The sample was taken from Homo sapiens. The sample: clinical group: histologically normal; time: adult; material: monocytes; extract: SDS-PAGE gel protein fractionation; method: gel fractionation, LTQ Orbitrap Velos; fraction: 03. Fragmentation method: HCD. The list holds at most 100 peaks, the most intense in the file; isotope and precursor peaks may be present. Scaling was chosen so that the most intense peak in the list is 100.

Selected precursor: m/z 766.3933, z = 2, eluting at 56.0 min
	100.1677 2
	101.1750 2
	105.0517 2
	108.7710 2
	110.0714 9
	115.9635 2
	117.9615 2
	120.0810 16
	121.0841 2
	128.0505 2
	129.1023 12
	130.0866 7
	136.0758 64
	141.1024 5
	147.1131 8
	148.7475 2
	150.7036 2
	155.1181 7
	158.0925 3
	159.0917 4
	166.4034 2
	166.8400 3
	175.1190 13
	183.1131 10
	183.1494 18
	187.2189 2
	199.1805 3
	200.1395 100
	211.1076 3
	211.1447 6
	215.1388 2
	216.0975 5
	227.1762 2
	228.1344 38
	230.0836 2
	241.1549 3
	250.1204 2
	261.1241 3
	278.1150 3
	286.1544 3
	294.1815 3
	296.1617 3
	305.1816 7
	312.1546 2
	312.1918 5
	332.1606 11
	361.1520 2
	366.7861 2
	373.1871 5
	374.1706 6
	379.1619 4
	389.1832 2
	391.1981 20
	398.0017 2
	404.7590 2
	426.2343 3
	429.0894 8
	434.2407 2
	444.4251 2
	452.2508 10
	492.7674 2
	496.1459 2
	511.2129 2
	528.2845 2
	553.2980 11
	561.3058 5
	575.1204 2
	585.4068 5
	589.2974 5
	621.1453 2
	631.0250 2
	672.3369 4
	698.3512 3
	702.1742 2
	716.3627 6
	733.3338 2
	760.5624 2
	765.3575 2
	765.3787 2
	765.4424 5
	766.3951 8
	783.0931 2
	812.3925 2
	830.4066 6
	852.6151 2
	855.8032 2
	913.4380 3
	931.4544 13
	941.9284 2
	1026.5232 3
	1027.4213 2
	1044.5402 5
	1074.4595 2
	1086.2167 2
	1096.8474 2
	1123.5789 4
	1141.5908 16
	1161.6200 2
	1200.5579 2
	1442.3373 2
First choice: NLYPLTNYTFGTK
Probability correct: 99%
Modifications: none | Monoisotopic mass: 1530.7718 Da | Mass error: +0.1 ppm | Share of listed intensity explained: 71% | Source protein: Cleavage and polyadenylation specificity factor subunit 5 (NUDT21, O43809) | Position in protein: 38-50 | Species: Homo sapiens | Neutral mass: 1530.772 Da
Annotation: 147.1131 y1; 305.1816 y3; 452.2508 y4; 553.2980 y5; 716.3627 y6; 830.4066 y7; 931.4544 y8; 1044.5402 y9; 1141.5908 y10; 228.1344 b2; 391.1981 b3; 129.1023 y1-H2O; 130.0866 y1-NH3; 434.2407 y4-H2O; 698.3512 y6-H2O; 812.3925 y7-H2O; 913.4380 y8-H2O; 1026.5232 y9-H2O; 1123.5789 y10-H2O; 211.1076 b2-NH3; 373.1871 b3-H2O; 374.1706 b3-NH3; 200.1395 a2; 766.3951 p++; 183.1494 int PL-CO; 211.1447 int PL; 215.1388 int LT; 216.0975 int TN; 250.1204 int NY-CO; 261.1241 int YP; 278.1150 int NY; 294.1815 int PLT-H2O; 312.1918 int PLT; 361.1520 int TNY-H2O; 379.1619 int TNY; 426.2343 int PLTN; 589.2974 int PLTNY; 120.0810 immonium F; 136.0758 immonium Y; 121.0841 immonium F isotope